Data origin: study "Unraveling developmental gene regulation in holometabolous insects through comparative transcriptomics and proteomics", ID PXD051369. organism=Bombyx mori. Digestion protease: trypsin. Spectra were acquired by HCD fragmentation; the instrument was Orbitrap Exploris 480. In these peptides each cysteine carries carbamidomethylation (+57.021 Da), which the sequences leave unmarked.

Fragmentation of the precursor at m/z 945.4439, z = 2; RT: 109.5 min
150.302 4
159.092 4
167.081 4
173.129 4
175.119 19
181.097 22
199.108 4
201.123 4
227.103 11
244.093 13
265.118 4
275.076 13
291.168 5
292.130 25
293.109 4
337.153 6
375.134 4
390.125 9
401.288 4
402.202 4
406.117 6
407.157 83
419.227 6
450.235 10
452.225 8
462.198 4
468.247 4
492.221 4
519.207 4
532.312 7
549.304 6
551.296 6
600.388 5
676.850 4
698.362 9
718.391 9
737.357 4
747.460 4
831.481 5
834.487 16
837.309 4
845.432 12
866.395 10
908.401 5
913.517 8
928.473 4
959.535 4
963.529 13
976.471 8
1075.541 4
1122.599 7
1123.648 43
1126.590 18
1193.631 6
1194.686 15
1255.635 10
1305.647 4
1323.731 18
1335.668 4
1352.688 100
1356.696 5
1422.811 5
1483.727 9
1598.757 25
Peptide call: YQDMPEYESFAQLLR
Assignment confidence: high
Close rivals: -
Mods: none; Explained intensity: 52%; Order not fixed by the main ion series: Y1-Q2, S9-F10, A11-Q12
Fragment ions: 175.119 -> y1, 199.108 -> int(PE-CO), 227.103 -> int(PE), 244.093 -> int(QD), 292.130 -> b2, 375.134 -> int(QDM), 401.288 -> y3, 407.157 -> b3, 519.207 -> int(PEYE), 600.388 -> y5, 676.850 -> y11 2+, 834.487 -> y7, 963.529 -> y8, 1126.590 -> y9, 1255.635 -> y10, 1335.668 -> y11-NH3, 1352.688 -> y11, 1483.727 -> y12, 1598.757 -> y13